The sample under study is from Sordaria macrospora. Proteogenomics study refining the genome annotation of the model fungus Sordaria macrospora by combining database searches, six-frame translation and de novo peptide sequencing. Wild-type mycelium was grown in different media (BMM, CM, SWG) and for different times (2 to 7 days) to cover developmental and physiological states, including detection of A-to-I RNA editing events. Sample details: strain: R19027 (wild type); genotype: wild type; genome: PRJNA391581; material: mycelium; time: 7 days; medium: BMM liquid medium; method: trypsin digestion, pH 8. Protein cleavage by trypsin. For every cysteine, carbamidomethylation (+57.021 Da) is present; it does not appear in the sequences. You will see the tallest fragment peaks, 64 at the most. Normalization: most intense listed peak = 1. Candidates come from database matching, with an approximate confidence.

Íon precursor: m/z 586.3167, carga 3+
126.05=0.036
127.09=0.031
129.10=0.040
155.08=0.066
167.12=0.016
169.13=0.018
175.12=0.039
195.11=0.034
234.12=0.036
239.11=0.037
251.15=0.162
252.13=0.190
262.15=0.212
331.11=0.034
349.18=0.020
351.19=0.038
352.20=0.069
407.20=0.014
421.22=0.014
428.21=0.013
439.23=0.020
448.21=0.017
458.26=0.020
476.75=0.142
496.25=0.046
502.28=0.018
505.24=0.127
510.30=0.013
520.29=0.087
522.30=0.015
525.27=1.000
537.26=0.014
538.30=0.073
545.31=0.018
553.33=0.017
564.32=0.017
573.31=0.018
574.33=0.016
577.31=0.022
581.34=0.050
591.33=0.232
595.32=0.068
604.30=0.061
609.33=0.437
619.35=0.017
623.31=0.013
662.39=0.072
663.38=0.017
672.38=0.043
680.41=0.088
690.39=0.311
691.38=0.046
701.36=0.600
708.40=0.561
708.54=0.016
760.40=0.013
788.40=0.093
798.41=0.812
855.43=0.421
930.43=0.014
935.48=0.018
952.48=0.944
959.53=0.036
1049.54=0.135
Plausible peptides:
1) LHTSVAVPPGPPVGGESR: secure, 99%
Chemical formula: C77H125N23O24
Calculated mass: 1755.9268 Da
Precursor error: +0.8 ppm
Bond coverage: 15 of 17
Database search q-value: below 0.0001
Protein match: FAD dependent oxidoreductase domain-containing protein (SMACR_00713, A0A8S8ZWU7)
Residues: 482-499
Residues whose order the peaks leave open: L1-H2, G15-E16
Peak assignments: y(1) at 175.12 | y(2) at 262.15 | y(4) at 448.21 | y(5) at 505.24 | y(6) at 604.30 | y(7) at 701.36 | y(7)(2+) at 351.19 | y(8) at 798.41 | y(9) at 855.43 | y(9)(2+) at 428.21 | y(10) at 952.48 | y(10)(2+) at 476.75 | y(11) at 1049.54 | y(11)(2+) at 525.27 | b(2) at 251.15 | b(3) at 352.20 | b(4) at 439.23 | b(5) at 538.30 | b(6) at 609.33 | b(7) at 708.40 | b(10) at 959.53 | b(4)-H2O at 421.22 | b(5)-H2O at 520.29 | b(6)-H2O at 591.33 | b(7)-H2O at 690.39 | a(6) at 581.34 | a(7) at 680.41 | internal-PG-CO at 127.09 | internal-PG at 155.08 | internal-PP-CO at 167.12 | internal-PP at 195.11 | internal-HT at 239.11 | internal-PPG at 252.13 | internal-PPGP at 349.18 | internal-PPVGGE at 537.26 | internal-PPGPPV at 545.31